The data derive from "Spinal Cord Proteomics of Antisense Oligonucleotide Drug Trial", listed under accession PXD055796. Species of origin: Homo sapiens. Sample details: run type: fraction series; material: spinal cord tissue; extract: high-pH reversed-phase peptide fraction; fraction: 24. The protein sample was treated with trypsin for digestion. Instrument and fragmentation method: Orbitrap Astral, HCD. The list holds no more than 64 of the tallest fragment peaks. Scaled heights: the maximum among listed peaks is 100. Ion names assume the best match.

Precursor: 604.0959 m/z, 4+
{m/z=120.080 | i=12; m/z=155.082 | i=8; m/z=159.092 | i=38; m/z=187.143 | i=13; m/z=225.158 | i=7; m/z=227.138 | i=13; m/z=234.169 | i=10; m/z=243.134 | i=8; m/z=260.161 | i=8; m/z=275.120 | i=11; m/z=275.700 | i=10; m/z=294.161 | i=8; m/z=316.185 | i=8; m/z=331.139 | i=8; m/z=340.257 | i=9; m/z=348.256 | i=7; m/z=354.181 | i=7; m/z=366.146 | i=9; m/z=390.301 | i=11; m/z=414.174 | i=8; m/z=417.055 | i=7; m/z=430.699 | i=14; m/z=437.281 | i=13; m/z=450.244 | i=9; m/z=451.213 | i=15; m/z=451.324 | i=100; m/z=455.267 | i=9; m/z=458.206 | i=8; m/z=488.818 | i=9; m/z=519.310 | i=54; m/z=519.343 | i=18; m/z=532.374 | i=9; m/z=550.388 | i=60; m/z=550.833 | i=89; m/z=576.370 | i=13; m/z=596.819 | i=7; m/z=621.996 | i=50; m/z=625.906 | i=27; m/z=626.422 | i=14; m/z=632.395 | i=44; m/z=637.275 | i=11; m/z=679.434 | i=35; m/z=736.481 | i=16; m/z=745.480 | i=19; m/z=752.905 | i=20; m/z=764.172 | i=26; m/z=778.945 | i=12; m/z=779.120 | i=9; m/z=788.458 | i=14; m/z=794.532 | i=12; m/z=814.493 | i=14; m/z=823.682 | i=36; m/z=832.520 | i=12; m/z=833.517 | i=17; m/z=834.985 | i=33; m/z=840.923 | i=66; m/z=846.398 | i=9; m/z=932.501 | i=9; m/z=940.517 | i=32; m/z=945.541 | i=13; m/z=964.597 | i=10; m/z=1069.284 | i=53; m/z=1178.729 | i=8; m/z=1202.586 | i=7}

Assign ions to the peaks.
- 159.092: Imm-W
- 275.700: y2++
- 316.185: internal TIT
- 331.139: internal SWG
- 451.324: y1
- 519.310: b2
- 550.388: y2
- 632.395: b3
- 679.434: y3
- 745.480: b4
- 814.493: b5-H2O
- 832.520: b5
- 964.597: y6
- 1178.729: y8

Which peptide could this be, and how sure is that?
[+304.2071]-VDIISWGC[+57.0215]TITALEVK[+304.2071] [very strong]

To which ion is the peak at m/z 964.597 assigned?
m/z 964.597 is identified as y6, representing the last 6 residues (TALEVK), charge 1+.